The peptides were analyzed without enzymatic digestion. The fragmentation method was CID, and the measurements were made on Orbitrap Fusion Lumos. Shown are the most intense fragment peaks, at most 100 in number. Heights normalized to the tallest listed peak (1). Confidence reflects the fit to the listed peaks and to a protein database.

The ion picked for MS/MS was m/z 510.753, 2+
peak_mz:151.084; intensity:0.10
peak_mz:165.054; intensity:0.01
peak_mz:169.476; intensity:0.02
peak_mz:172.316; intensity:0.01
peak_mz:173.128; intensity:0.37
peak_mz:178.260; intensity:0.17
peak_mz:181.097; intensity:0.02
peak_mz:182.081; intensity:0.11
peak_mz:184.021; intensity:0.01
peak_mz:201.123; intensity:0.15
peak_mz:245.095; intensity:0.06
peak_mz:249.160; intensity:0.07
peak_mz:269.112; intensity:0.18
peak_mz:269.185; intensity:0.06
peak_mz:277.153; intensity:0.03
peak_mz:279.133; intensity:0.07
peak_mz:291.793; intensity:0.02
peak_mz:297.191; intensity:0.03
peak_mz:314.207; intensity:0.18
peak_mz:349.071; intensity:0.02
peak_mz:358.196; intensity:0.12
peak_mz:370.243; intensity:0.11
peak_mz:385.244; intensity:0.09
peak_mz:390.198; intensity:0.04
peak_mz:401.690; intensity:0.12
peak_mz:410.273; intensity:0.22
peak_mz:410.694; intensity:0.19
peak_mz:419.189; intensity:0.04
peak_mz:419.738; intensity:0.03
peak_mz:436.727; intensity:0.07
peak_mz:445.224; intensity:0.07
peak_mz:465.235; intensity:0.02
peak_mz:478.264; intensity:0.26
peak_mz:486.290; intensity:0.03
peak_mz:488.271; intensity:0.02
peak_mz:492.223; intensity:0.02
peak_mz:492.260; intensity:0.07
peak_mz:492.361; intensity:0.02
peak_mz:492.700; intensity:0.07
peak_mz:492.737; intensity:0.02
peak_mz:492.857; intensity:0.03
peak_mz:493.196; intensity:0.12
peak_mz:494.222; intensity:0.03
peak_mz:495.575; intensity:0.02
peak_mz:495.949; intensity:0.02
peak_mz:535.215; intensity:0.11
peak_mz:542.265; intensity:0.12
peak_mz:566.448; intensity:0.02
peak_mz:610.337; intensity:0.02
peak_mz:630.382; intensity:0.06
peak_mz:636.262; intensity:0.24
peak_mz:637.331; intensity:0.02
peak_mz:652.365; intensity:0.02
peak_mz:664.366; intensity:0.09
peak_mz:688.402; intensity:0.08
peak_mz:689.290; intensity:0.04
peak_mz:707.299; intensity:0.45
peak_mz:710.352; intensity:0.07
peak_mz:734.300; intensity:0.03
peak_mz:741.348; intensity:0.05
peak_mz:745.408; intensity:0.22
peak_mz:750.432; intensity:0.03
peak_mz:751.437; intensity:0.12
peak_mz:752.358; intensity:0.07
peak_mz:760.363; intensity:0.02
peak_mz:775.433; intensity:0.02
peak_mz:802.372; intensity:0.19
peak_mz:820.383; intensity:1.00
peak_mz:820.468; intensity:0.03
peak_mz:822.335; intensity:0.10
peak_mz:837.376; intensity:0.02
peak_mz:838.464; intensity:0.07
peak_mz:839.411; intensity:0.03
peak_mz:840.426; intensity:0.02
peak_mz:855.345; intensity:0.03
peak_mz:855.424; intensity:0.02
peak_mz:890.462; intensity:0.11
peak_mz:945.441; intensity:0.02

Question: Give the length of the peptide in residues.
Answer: The peptide has 9 residues.

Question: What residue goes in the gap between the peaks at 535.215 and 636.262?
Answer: The spacing of 101.047 matches threonine (T), whose residue mass is 101.048.

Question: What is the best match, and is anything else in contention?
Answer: SIIATDHTY
Confidence: almost certain

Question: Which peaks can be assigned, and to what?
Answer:
820.383  y7
707.299  y6
173.128  a2
636.262  y5
410.694  y7++
802.372  y7-H2O
314.207  b3
201.123  b2
401.690  y7-H2O++
535.215  y4
182.081  y1
385.244  b4
689.290  y6-H2O
486.290  b5
Likely also present: IYTKGTPEI/2 at m/z 511.28, with b2 277.153, y3 358.196, b6 664.366, y7 745.408, b8 890.462